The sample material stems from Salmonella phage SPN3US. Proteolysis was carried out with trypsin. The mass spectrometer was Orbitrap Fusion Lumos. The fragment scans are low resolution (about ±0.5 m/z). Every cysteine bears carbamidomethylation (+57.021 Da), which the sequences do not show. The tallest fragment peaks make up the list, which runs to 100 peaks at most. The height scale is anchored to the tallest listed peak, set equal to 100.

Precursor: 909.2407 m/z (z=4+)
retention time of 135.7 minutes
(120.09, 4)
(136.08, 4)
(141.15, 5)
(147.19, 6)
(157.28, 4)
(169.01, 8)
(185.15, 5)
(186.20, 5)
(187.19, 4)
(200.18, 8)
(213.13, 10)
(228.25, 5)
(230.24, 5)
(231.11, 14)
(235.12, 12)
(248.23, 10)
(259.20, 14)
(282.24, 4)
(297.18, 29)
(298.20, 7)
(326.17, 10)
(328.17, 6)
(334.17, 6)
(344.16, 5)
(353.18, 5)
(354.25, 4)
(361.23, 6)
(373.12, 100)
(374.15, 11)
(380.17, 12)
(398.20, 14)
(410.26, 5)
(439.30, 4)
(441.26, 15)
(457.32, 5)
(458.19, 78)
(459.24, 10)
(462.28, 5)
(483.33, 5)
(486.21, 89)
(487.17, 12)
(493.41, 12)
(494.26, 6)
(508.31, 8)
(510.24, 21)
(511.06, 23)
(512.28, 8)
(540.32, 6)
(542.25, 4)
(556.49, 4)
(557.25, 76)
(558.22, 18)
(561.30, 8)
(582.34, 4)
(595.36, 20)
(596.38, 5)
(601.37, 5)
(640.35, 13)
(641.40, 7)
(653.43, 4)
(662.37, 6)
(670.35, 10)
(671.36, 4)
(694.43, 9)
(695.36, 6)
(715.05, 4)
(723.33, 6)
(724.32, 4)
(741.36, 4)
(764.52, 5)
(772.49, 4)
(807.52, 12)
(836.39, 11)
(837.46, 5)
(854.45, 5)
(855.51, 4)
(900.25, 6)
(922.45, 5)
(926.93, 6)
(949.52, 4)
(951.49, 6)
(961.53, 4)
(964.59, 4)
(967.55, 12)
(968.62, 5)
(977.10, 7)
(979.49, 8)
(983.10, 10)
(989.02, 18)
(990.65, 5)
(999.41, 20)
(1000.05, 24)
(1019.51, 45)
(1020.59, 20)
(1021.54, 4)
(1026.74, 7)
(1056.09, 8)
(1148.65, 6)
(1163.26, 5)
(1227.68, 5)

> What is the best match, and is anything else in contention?
[Gln->pyro-Glu]-QFNIALPAQTLETLIPHVQVTSTEPDLVSFLTK
Chance of being right: 0.98
Could also be: none

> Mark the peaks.
147.19: y1 | 248.23: y2 | 361.23: y3 | 508.31: y4 | 595.36: y5 | 694.43: y6 | 807.52: y7 | 922.45: y8 | 1019.51: y9 | 510.24: y9(2+) | 1148.65: y10 | 999.41: y18(2+) | 1056.09: y19(2+) | 1163.26: y21(2+) | 1227.68: y22(2+) | 989.02: y27(3+) | 259.20: b2 | 373.12: b3 | 486.21: b4 | 557.25: b5 | 670.35: b6 | 344.16: y3-NH3 | 458.19: a4 | 231.11: a2 or y2-NH3 | 120.09: immonium F | 374.15: b3+i | 487.17: b4+i | 558.22: b5+i | 596.38: y5+i | 671.36: b6+i | 1020.59: y9+i

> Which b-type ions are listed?
b2, b3, b4, b5 and b6.

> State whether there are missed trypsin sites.
Zero missed sites.